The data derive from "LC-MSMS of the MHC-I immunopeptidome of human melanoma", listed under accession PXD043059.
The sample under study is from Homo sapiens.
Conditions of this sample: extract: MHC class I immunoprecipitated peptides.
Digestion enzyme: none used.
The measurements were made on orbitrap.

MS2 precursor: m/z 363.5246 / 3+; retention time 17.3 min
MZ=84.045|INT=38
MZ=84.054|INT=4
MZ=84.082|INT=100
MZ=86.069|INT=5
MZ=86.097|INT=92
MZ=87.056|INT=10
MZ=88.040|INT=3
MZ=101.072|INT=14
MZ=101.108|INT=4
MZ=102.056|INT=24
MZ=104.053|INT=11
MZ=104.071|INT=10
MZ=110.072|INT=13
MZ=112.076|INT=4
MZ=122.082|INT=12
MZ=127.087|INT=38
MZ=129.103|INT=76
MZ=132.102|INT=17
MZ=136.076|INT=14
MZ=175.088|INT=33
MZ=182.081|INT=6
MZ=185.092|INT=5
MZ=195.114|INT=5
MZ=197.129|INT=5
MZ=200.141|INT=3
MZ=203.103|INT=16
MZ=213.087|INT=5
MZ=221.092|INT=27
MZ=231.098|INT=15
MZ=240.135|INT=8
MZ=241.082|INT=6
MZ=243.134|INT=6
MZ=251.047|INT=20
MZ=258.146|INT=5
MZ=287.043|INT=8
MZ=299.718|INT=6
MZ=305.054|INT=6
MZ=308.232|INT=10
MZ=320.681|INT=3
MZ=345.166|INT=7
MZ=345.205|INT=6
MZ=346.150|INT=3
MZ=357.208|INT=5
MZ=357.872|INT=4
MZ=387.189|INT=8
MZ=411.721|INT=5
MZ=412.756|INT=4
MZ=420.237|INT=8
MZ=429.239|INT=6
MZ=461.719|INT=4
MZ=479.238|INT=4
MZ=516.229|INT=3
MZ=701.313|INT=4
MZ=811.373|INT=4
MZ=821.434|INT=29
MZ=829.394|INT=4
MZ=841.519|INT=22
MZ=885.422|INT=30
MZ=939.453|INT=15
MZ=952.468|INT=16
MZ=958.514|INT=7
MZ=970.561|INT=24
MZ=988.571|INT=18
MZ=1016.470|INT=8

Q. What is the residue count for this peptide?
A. 9 residues.

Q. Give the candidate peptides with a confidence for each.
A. KEEENAKQI, confident, 99%

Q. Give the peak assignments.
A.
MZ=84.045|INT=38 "imm(E-H2O)"
MZ=84.054|INT=4 "?"
MZ=84.082|INT=100 "imm(K-NH3)"
MZ=86.069|INT=5 "?"
MZ=86.097|INT=92 "imm(L/I)"
MZ=87.056|INT=10 "imm(N)"
MZ=88.040|INT=3 "?"
MZ=101.072|INT=14 "imm(Q)"
MZ=101.108|INT=4 "a1"
MZ=102.056|INT=24 "imm(E)"
MZ=104.053|INT=11 "?"
MZ=104.071|INT=10 "?"
MZ=110.072|INT=13 "?"
MZ=112.076|INT=4 "?"
MZ=122.082|INT=12 "?"
MZ=127.087|INT=38 "?"
MZ=129.103|INT=76 "?"
MZ=132.102|INT=17 "y1"
MZ=136.076|INT=14 "?"
MZ=175.088|INT=33 "?"
MZ=182.081|INT=6 "?"
MZ=185.092|INT=5 "b3-H2O 2+"
MZ=195.114|INT=5 "?"
MZ=197.129|INT=5 "?"
MZ=200.141|INT=3 "?"
MZ=203.103|INT=16 "?"
MZ=213.087|INT=5 "?"
MZ=221.092|INT=27 "?"
MZ=231.098|INT=15 "?"
MZ=240.135|INT=8 "b2-H2O"
MZ=241.082|INT=6 "?"
MZ=243.134|INT=6 "y2-NH3"
MZ=251.047|INT=20 "?"
MZ=258.146|INT=5 "b2"
MZ=287.043|INT=8 "?"
MZ=299.718|INT=6 "?"
MZ=305.054|INT=6 "?"
MZ=308.232|INT=10 "?"
MZ=320.681|INT=3 "?"
MZ=345.166|INT=7 "?"
MZ=345.205|INT=6 "?"
MZ=346.150|INT=3 "?"
MZ=357.208|INT=5 "?"
MZ=357.872|INT=4 "?"
MZ=387.189|INT=8 "b3"
MZ=411.721|INT=5 "?"
MZ=412.756|INT=4 "?"
MZ=420.237|INT=8 "?"
MZ=429.239|INT=6 "?"
MZ=461.719|INT=4 "?"
MZ=479.238|INT=4 "b8 2+"
MZ=516.229|INT=3 "b4"
MZ=701.313|INT=4 "b6"
MZ=811.373|INT=4 "?"
MZ=821.434|INT=29 "?"
MZ=829.394|INT=4 "?"
MZ=841.519|INT=22 "?"
MZ=885.422|INT=30 "?"
MZ=939.453|INT=15 "b8-H2O"
MZ=952.468|INT=16 "?"
MZ=958.514|INT=7 "?"
MZ=970.561|INT=24 "?"
MZ=988.571|INT=18 "?"
MZ=1016.470|INT=8 "?"

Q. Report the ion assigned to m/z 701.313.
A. m/z 701.313 is identified as b6, representing the first 6 residues (KEEENA), charge 1+.

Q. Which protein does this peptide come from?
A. Solute carrier family 2, facilitated glucose transporter member 3 (SLC2A3, P11169), residues 217 to 225.

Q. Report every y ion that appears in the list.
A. y1.